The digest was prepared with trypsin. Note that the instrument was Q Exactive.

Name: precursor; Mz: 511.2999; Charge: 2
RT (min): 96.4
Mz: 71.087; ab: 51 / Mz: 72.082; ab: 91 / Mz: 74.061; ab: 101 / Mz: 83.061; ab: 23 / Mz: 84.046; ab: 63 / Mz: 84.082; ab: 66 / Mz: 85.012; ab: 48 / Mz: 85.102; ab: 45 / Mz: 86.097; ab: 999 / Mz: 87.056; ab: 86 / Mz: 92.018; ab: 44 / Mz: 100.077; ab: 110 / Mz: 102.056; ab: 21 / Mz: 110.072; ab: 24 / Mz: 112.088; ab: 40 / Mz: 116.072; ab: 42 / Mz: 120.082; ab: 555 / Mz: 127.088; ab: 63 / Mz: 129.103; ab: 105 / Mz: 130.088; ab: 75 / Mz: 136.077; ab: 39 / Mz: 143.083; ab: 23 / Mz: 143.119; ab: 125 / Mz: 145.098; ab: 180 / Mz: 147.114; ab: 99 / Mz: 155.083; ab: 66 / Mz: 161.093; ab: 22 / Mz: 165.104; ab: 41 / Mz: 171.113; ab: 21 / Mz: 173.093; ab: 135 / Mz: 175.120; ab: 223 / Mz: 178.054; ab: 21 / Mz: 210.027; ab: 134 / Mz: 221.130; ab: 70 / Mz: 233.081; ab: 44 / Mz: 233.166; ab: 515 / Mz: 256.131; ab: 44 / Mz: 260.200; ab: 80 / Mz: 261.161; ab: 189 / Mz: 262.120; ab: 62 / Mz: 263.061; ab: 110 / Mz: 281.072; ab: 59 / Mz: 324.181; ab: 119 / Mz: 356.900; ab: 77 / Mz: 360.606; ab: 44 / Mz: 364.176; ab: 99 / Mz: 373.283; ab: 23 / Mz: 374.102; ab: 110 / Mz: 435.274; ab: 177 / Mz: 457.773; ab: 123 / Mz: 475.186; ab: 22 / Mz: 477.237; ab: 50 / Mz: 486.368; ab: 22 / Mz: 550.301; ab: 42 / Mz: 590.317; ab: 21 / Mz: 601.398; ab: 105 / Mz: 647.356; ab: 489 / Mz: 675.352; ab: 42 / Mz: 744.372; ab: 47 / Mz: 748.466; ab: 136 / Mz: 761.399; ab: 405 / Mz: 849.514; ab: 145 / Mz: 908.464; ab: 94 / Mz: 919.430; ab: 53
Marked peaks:
- 86.097: immonium L/I
- 120.082: immonium F
- 145.098: a2
- 849.514: y7
- 748.466: y6
- 173.093: b2
- 129.103: y1-H2O
- 601.398: y5
- 74.061: immonium T
- 147.114: y1
- 260.200: y2
- 130.088: y1-NH3
- 84.082: immonium K-NH3
- 155.083: b2-H2O
- 477.237: TFDL internal
- 256.131: b3-H2O
- 373.283: y3
- 486.368: y4
ID: ATTFDLILK 0.99
Modified residues: none
Molecular formula: C48H80N10O14
Monoisotopic mass: 1020.5855 Da
Matched intensity: 40%
Bond coverage: 7 of 8
Precursor neutral mass: 1020.585 Da
Residues the ladder does not order: A1-T2
Probable second peptide in the scan: LFNPDFLR, charge 2, m/z 511.28; its peaks: y1 175.120, b2 261.161, y3 435.274, y4 550.301, y5 647.356, y6 761.399, y7 908.464